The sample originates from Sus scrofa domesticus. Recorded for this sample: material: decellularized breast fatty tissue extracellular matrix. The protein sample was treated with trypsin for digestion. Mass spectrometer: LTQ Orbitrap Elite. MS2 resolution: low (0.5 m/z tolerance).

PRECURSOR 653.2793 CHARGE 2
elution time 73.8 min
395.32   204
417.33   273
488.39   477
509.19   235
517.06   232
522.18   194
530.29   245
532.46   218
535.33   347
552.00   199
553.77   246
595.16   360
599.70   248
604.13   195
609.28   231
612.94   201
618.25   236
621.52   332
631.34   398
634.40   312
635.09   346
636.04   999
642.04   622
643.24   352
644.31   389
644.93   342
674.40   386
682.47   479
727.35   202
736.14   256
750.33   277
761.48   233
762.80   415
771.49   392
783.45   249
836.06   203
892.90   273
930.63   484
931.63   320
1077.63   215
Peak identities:
y3: 395.32
y5: 595.16
precursor-H2O 2+: 644.31
y6: 682.47
y7: 783.45
y8: 930.63
y8 M+1: 931.63
y9: 1077.63
Match: NNM[+15.9949]FTSEAGYR (confidence 0.99)
Modified residues: oxidation on M3; Elemental formula: C54H80N16O20S; Explained intensity: 21%; Bonds covered: 6 of 10; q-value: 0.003; Residues whose order the peaks leave open: E7-A8, G9-R11